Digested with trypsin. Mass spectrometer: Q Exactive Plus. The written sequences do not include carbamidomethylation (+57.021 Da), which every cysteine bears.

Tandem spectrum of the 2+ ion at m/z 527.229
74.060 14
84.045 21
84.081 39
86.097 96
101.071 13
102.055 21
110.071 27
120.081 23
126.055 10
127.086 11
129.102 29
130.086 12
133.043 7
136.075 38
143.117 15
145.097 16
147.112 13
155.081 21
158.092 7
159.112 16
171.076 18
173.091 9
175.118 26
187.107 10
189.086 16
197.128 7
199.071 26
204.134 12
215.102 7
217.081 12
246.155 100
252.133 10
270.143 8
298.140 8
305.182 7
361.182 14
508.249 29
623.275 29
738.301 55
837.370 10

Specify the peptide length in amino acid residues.
Peptide length = 9 residues.

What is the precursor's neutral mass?
Computed: 1052.443 Da. Method: (m/z − 1.00728) × 2.

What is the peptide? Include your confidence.
* ESVDDFDAR	high, 99%

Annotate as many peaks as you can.
m/z 246.155: y_2
m/z 738.301: y_6
m/z 623.275: y_5
m/z 508.249: y_4
m/z 175.118: y_1
m/z 199.071: b_2-H2O
m/z 120.081: immonium F
m/z 84.045: immonium E-H2O
m/z 102.055: a_1
m/z 159.112: int(SV-CO)
m/z 189.086: a_2
m/z 361.182: y_3
m/z 217.081: b_2
m/z 837.370: y_7
m/z 187.107: int(SV)
m/z 298.140: b_3-H2O
m/z 158.092: y_1-NH3
m/z 215.102: int(VD)